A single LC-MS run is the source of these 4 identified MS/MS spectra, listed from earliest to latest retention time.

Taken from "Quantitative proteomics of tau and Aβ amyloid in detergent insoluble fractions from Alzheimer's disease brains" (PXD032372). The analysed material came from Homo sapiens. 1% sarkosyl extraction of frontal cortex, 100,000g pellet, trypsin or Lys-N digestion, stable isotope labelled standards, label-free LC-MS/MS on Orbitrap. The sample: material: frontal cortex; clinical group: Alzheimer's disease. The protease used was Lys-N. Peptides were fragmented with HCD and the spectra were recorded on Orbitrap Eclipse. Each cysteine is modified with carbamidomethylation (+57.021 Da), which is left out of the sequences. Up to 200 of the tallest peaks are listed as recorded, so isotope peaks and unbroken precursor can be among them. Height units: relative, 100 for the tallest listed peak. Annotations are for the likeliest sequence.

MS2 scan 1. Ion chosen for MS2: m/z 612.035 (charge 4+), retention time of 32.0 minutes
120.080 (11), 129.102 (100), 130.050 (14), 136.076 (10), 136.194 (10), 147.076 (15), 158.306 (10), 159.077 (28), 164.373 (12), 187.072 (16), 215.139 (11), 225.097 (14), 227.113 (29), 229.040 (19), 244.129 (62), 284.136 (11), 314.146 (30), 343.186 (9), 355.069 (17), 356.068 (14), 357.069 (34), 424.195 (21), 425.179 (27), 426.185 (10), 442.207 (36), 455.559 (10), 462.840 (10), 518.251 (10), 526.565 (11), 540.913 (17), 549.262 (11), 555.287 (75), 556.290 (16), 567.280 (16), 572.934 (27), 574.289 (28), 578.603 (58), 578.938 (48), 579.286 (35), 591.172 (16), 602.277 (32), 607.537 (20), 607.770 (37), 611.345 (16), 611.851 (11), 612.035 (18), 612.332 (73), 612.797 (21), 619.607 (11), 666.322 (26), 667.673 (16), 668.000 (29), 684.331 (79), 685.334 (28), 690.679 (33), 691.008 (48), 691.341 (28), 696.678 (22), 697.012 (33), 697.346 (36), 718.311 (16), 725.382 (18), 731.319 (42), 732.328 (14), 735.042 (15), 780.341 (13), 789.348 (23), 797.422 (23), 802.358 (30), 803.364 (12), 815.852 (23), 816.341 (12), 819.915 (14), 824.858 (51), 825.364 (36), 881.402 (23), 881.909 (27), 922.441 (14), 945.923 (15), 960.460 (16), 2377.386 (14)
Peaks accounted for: 227.113 -> y2; 314.146 -> y3; 442.207 -> y4; 555.287 -> y5; 684.331 -> y6; 797.422 -> y7; 922.441 -> y16++; 602.277 -> b6; 731.319 -> b7; 802.358 -> b8; 789.348 -> b14++; 526.565 -> b14+++; 824.858 -> b15++; 881.402 -> b16++; 945.923 -> b17++; 424.195 -> y4-H2O; 425.179 -> y4-NH3; 666.322 -> y6-H2O; 780.341 -> b14-H2O++; 815.852 -> b15-H2O++; 816.341 -> b15-NH3++; 607.537 -> prec-H2O++++; 607.770 -> prec-NH3++++; 612.035 -> prec++++; 159.077 -> internal GT; 187.072 -> internal GE; 225.097 -> internal SH; 244.129 -> internal KD; 426.185 -> y4-NH3 M+1; 556.290 -> y5 M+1; 685.334 -> y6 M+1; 732.328 -> b7 M+1; 803.364 -> b8 M+1; 825.364 -> b15++ M+1; 881.909 -> b16++ M+1
Candidates, best first:
- KGEGTEEAECKKDDALELQSHA (prob. 90%)
Theoretical neutral mass: 2444.1125 Da | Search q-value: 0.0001 | Source protein: A-kinase anchor protein 12 (AKAP12, Q02952) | Order not fixed by the main ion series: K1-E6, E9-D14, H21-A22

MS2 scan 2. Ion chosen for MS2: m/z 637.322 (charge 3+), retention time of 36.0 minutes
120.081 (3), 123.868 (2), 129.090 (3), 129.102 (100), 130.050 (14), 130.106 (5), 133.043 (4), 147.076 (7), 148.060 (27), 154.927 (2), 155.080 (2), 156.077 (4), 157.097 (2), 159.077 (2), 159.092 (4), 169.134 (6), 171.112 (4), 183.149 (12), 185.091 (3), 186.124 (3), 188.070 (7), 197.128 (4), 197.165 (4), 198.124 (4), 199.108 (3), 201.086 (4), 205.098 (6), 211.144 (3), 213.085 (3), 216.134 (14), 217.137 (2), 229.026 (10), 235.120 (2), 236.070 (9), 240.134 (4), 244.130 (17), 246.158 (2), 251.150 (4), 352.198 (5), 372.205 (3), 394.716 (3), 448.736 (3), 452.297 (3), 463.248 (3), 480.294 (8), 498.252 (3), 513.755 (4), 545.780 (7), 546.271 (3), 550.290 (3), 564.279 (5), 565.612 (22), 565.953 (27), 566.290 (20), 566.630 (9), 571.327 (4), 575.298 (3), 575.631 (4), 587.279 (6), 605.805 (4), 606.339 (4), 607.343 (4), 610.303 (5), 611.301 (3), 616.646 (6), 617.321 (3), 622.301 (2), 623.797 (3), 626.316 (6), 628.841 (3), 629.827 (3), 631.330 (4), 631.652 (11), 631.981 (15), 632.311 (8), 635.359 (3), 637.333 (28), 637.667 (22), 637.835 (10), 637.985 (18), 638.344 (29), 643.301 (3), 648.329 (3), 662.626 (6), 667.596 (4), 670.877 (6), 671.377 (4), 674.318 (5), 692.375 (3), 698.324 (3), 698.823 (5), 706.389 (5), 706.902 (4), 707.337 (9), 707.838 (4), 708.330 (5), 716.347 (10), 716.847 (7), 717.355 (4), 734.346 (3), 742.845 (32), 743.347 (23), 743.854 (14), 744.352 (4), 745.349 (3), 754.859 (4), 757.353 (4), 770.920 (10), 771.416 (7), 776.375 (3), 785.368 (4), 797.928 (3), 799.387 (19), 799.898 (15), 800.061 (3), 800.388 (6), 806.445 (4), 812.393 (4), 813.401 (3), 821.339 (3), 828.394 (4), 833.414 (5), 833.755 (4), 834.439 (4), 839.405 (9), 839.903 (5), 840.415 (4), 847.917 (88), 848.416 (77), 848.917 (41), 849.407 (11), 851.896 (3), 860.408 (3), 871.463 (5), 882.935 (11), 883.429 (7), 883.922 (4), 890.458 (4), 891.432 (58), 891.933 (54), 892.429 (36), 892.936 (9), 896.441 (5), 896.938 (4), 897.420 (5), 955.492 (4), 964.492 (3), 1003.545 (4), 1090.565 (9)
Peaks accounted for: 448.736 -> y7++; 643.301 -> y10++; 707.337 -> y11++; 742.845 -> y12++; 799.387 -> y13++; 847.917 -> y14++; 565.612 -> y14+++; 891.432 -> y15++; 216.134 -> b2; 157.097 -> b3++; 171.112 -> y2-H2O; 698.324 -> y11-H2O++; 698.823 -> y11-NH3++; 839.405 -> y14-NH3++; 198.124 -> b2-H2O; 199.108 -> b2-NH3; 631.652 -> prec-NH3+++; 217.137 -> b2 M+1; 631.981 -> prec-NH3+++ M+1; 632.311 -> prec-NH3+++ M+2; 707.838 -> y11++ M+1; 743.347 -> y12++ M+1; 743.854 -> y12++ M+2; 744.352 -> y12++ M+3; 839.903 -> y14-NH3++ M+1; 848.416 -> y14++ M+1; 848.917 -> y14++ M+2; 891.933 -> y15++ M+1; 892.429 -> y15++ M+2; 892.936 -> y15++ M+3
Candidates, best first:
- KSPLAQMEEERREHVA (prob. 90%)
Theoretical neutral mass: 1908.9476 Da | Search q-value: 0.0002 | Source protein: Septin-7 (SEPTIN7, Q16181) | Order not fixed by the main ion series: M7-E9, E10-A16

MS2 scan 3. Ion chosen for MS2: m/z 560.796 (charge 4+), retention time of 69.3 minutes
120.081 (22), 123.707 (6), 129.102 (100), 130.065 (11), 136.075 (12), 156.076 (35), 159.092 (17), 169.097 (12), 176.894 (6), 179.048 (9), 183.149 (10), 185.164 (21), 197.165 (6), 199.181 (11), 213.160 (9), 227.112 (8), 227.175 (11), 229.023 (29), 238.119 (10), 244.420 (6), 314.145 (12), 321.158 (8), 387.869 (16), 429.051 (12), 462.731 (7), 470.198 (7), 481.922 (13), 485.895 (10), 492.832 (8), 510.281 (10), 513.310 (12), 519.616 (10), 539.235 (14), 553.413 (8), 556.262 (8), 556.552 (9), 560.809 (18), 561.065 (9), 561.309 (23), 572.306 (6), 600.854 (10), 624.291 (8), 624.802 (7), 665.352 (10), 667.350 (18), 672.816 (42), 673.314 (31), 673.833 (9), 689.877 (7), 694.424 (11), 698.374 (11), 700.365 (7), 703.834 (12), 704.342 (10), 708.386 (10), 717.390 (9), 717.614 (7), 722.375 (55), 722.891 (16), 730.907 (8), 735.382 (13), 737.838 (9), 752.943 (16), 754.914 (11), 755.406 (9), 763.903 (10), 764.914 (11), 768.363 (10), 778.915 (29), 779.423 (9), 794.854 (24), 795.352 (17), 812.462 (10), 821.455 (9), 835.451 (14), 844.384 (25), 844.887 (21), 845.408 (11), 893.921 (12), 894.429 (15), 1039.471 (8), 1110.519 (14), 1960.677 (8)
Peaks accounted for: 539.235 -> y4; 462.731 -> y7++; 1039.471 -> y8; 1110.519 -> y9; 624.291 -> y10++; 672.816 -> y11++; 794.854 -> y13++; 844.384 -> y14++; 893.921 -> y15++; 553.413 -> b5; 722.375 -> b18+++; 778.915 -> b14-NH3++; 120.081 -> imm F; 159.092 -> imm W; 673.314 -> y11++ M+1; 779.423 -> b14-NH3++ M+1; 795.352 -> y13++ M+1; 844.887 -> y14++ M+1; 894.429 -> y15++ M+1
Candidates, best first:
- KVLLVVDEPHADWAKCFRG (prob. 99%)
Theoretical neutral mass: 2239.1572 Da | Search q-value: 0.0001 | Source protein: Synapsin-2 (SYN2, Q92777) | Order not fixed by the main ion series: K1-L4, D7-E8, W13-K15, C16-R18

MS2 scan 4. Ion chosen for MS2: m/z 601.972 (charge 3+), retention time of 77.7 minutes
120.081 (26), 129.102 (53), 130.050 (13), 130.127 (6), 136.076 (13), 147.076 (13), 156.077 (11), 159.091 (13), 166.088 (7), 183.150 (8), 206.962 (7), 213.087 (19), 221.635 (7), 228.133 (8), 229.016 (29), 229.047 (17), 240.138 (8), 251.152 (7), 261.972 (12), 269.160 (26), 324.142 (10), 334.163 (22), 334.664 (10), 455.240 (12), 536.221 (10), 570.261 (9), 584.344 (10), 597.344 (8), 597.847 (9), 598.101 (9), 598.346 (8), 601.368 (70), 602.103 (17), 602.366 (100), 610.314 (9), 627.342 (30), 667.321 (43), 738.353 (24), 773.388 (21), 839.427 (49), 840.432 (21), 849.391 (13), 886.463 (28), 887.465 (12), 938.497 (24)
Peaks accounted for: 269.160 -> y2; 455.240 -> y3; 570.261 -> y4; 667.321 -> y5; 334.163 -> y5++; 738.353 -> y6; 221.635 -> b4++; 627.342 -> b6; 839.427 -> b8; 938.497 -> b9; 849.391 -> y7-NH3; 610.314 -> b6-NH3; 213.087 -> internal PD; 228.133 -> internal VQ; 324.142 -> internal WH; 536.221 -> internal PDWH; 159.091 -> imm W; 334.664 -> y5++ M+1; 840.432 -> b8 M+1
Candidates, best first:
- KVDVNAPDVQAPDWHL (prob. 99%)
Theoretical neutral mass: 1802.8951 Da | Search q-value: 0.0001 | Source protein: Neuroblast differentiation-associated protein AHNAK (AHNAK, Q09666) | Order not fixed by the main ion series: K1-V4, N5-A6, P7-D8, H15-L16